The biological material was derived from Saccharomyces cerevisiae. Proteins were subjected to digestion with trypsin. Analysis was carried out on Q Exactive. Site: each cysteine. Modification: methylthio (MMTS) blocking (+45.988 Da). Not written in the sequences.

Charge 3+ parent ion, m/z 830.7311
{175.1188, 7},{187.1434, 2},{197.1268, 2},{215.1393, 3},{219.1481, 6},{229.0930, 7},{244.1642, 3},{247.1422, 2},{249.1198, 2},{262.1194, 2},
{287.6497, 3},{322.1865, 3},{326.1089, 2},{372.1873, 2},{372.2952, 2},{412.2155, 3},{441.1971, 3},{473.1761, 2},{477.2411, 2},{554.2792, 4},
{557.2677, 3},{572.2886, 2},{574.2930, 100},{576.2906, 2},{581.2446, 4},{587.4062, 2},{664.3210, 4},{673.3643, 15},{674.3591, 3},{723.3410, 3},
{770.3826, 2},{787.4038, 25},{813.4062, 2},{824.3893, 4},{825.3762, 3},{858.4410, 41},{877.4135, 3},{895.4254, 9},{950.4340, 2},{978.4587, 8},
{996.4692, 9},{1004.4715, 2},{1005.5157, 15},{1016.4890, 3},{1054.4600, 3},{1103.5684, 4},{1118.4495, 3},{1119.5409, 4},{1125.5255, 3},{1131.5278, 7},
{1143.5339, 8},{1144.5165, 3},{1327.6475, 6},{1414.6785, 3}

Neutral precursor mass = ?
From (m/z − 1.00728) × 3 we get 2489.171 Da.

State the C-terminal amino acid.
Arginine (R)

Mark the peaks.
574.2930 y5 | 858.4410 y8 | 787.4038 y7 | 673.3643 y6 | 1005.5157 y9 | 895.4254 b9 | 996.4692 b10 | 978.4587 b10-H2O | 1143.5339 b11 | 229.0930 NN internal | 175.1188 y1 | 824.3893 b8 | 557.2677 y5-NH3 | 877.4135 b9-H2O | 723.3410 b7 | 1125.5255 b11-H2O | 244.1642 a3 | 287.6497 y5²⁺ | 215.1393 b2 | 950.4340 b18-NH3²⁺ | 770.3826 y7-NH3 | 576.2906 b6-H2O | 477.2411 y4 | 262.1194 FN internal | 187.1434 a2 | 197.1268 b2-H2O

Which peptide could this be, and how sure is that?
ITGAHNETATFNNNFANVPSSQR - secure, 99%

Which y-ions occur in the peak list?
y1, y4, y5, y6, y7, y8 and y9.

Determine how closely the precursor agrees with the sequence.
By calculation the m/z is 830.7301, which means an error of +1.2 ppm.

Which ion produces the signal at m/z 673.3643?
That's y6 at m/z 673.3643, in other words the last 6 residues (VPSSQR), charge 1+.

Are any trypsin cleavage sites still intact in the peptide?
No.